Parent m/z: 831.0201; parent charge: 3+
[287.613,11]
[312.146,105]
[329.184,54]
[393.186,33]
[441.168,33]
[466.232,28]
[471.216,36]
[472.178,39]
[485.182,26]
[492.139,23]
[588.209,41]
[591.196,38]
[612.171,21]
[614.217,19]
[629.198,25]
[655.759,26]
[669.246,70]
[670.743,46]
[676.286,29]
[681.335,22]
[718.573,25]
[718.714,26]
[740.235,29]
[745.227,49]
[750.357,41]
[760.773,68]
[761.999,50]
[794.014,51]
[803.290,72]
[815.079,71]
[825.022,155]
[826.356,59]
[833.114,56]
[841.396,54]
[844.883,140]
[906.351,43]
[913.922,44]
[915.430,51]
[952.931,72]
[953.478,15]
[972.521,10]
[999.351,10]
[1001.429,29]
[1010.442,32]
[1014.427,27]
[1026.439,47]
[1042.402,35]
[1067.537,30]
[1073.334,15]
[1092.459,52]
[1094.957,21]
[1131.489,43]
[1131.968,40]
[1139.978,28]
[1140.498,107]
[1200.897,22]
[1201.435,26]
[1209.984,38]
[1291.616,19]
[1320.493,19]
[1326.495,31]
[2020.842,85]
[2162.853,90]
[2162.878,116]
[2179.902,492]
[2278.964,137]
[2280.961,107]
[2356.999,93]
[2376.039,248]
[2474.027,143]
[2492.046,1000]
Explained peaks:
  466.232 y3
  953.478 y7
  1067.537 y8
  1291.616 y10
  844.883 y13++
  952.931 y15++
  1010.442 y16++
  2179.902 y17
  2278.964 y18
  1139.978 y18++
  2376.039 y19
  472.178 b4
  803.290 b7
  669.246 b11++
  906.351 b15++
  1094.957 b18++
  1001.429 y16-H2O++
  2162.878 y17-NH3
  1131.489 y18-NH3++
  760.773 b13-H2O++
  825.022 prec-H2O+++
  485.182 int(TDHM)
  492.139 int(C[+57.0215]DTD)
Proposed peptide: DPVC[+57.0215]DTDHMEHSNLC[+57.0215]TLYQR
Conf.: 99%
Modified residues: carbamidomethylation on C4 and carbamidomethylation on C15
Backbone bonds with an ion: 13 of 19
Measured neutral mass: 2490.038 Da

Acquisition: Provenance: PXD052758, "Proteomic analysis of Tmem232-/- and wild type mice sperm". Organism of origin: Mus musculus. Sample details: material: sperm from caudal epididymis; time: 8 weeks old; multiplexed genotypes: Tmem232 knockout and wild type. The peptides result from digestion with trypsin. Acquired on timsTOF Pro. Multiply charged fragments may be listed at their singly charged m/z, since the data were charge-deconvoluted.